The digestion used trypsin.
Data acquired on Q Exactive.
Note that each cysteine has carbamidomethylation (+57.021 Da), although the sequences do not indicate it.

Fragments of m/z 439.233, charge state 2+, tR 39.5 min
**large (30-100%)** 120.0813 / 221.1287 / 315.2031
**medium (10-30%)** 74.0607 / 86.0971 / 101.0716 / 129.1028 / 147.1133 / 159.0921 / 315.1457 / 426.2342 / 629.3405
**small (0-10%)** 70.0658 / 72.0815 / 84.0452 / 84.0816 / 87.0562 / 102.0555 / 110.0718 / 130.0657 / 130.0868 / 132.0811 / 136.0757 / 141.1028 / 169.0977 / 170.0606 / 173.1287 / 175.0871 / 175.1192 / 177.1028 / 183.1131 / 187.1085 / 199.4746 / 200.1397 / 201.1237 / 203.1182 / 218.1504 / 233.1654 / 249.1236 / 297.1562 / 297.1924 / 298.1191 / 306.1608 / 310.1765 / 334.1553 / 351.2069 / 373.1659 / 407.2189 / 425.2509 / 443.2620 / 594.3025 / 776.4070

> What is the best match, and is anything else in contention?
TFWQPAK
P(correct): 99%

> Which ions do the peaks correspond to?
mz,ion
147.11,y(1)
218.15,y(2)
315.20,y(3)
443.26,y(4)
629.34,y(5)
776.41,y(6)
249.12,b(2)
129.10,y(1)-H2O
130.09,y(1)-NH3
200.14,y(2)-H2O
201.12,y(2)-NH3
297.19,y(3)-H2O
425.25,y(4)-H2O
426.23,y(4)-NH3
74.06,a(1)
221.13,a(2)
141.10,int(PA-CO)
169.10,int(PA)
297.16,int(QPA)
306.16,int(FW-CO)
315.15,int(WQ)
334.16,int(FW)
70.07,imm(P)
84.05,imm(Q-NH3)
84.08,imm(K-NH3)
101.07,imm(Q)
120.08,imm(F)
159.09,imm(W)